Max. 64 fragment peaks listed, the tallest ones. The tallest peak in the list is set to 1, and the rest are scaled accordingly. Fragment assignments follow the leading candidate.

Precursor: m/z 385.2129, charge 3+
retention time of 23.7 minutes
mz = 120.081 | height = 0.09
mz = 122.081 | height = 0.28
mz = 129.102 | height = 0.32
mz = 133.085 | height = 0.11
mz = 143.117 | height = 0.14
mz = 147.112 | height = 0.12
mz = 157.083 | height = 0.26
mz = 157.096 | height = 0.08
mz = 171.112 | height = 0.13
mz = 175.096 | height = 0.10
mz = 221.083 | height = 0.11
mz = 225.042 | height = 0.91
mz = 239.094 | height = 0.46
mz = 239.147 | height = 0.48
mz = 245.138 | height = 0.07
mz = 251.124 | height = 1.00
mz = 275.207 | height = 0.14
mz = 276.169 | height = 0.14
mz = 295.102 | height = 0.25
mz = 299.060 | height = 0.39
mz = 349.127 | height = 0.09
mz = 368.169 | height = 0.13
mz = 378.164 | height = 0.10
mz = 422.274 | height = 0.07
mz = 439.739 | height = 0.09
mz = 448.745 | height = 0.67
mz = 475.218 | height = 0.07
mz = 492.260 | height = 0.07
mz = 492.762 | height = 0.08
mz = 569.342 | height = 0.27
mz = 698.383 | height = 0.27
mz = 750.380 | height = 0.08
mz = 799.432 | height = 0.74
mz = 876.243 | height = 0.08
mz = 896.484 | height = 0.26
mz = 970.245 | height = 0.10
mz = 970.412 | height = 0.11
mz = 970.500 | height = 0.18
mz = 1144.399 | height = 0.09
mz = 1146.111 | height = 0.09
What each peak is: y1 at 147.112 | y2 at 275.207 | y3 at 422.274 | y4 at 569.342 | y5 at 698.383 | y6 at 799.432 | y7 at 896.484 | y7(2+) at 448.745 | y8(2+) at 492.260 | b2 at 171.112 | y1-H2O at 129.102 | y7-H2O(2+) at 439.739 | a2 at 143.117 | TEF internal at 378.164 | PTEF internal at 475.218 | PTEFFK internal at 750.380 | Imm-F at 120.081 | y8(2+) iso1 at 492.762
Best candidate: VASPTEFFKK - confident, 99%
Calculated mass: 1152.6179 Da
Mass error: -0.9 ppm
Backbone bonds with an ion: 8 of 9
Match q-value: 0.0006
From protein: Uncharacterized protein (SS50377_10536, V6LZX3)
Taxon: Spironucleus salmonicida
Order not fixed by the main ion series: V1-A2

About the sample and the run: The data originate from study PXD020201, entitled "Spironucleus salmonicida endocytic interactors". Sample source (organism): Spironucleus salmonicida. Recorded for this sample: extract: native anti-HA co-immunoprecipitation eluate. Peptides were generated by digestion with trypsin. The instrument used was Orbitrap Fusion Lumos.